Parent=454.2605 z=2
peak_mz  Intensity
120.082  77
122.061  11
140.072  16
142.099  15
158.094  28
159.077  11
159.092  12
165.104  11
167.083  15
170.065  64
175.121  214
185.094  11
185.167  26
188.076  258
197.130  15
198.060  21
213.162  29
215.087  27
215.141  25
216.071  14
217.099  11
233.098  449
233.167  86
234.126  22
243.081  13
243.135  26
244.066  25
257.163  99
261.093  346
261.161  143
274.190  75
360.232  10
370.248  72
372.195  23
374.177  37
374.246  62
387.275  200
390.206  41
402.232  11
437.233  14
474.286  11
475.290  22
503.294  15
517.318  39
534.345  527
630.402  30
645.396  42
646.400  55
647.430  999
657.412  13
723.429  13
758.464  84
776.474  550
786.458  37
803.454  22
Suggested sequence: MELFLVR 0.99
Chemical formula: C42H70N10O10S | Calculated mass: 906.4997 Da | Error: +7.4 ppm | Bond coverage: 6 of 6 | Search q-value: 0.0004 | Order taken from the database: none
What each peak is: 120.082 [immonium F] | 158.094 [y1-17] | 175.121 [y1] | 185.167 [int LV-28] | 213.162 [int LV] | 215.141 [int EL-28] | 233.098 [a2] | 233.167 [int LF-28] | 243.081 [b2-18] | 243.135 [int EL] | 257.163 [y2-17] | 261.093 [b2] | 261.161 [int LF] | 274.190 [y2] | 360.232 [int FLV] | 370.248 [y3-17] | 372.195 [int ELF-18] | 374.177 [b3] | 374.246 [int LFL] | 387.275 [y3] | 390.206 [int ELF] | 503.294 [int ELFL] | 517.318 [y4-17] | 534.345 [y4] | 630.402 [y5-17] | 647.430 [y5] | 758.464 [y6-18] | 776.474 [y6]

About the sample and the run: The protein sample was treated with trypsin for digestion. Spectra were recorded on Orbitrap Fusion Lumos using HCD fragmentation.